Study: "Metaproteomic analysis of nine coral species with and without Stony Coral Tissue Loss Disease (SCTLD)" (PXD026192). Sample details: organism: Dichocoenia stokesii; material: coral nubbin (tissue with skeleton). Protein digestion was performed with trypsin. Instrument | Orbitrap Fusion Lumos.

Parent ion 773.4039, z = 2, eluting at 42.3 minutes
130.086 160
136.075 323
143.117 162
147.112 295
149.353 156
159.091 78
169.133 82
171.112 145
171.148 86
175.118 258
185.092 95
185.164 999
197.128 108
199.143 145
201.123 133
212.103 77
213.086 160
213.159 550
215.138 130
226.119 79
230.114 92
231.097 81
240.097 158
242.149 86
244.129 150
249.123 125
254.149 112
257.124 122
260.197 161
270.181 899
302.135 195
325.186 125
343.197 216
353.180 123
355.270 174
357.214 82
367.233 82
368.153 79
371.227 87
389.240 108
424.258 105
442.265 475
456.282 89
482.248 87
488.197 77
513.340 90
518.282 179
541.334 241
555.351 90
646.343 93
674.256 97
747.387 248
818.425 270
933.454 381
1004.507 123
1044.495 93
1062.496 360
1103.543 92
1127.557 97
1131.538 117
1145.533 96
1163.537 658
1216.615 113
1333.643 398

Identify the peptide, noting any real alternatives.
1. VLGLTEDATQEEIK	99%

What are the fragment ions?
{"130.086": "y1-NH3+", "143.117": "int(LG-CO)", "147.112": "y1+", "171.112": "int(LG)", "185.164": "a2+", "197.128": "int(LT-H2O)", "212.103": "int(TQ-H2O)", "213.086": "int(TE-H2O)", "213.159": "b2+", "215.138": "int(LT)", "230.114": "int(TQ)", "231.097": "int(TE)", "260.197": "y2+", "270.181": "b3+", "371.227": "y3-H2O+", "389.240": "y3+", "488.197": "int(TQEE)", "518.282": "y4+", "646.343": "y5+", "747.387": "y6+", "818.425": "y7+", "933.454": "y8+", "1044.495": "y9-H2O+", "1062.496": "y9+", "1145.533": "y10-H2O+", "1163.537": "y10+", "1333.643": "y12+"}